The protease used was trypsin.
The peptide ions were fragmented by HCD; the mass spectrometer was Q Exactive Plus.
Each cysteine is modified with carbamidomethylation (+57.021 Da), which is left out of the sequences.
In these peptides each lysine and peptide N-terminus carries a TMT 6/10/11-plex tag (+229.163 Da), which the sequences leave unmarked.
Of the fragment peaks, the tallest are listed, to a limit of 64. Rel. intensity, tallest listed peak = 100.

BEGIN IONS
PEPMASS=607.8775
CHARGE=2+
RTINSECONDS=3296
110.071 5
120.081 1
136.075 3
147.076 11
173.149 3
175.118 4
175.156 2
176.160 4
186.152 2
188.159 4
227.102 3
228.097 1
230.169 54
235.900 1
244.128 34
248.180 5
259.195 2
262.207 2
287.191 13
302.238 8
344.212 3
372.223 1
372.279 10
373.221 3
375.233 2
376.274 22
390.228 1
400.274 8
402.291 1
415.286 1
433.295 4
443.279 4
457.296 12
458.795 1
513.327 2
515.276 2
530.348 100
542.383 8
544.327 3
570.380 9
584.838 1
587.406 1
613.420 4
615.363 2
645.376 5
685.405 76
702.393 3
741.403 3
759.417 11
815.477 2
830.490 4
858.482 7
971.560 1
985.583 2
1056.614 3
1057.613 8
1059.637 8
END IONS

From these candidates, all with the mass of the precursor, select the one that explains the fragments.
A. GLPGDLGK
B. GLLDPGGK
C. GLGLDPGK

C
Matched b and y ions stand at 5 for A, 6 for B and 10 for C.

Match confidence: confident, 99%
Annotated peaks: 230.17 whole tag, 259.20 a1, 287.19 b1, 372.28 a2, 376.27 y1, 400.27 b2, 415.29 y2-H2O, 433.30 y2, 457.30 b3, 530.35 y3, 542.38 a4, 570.38 b4, 645.38 y4, 685.41 b5, 815.48 y6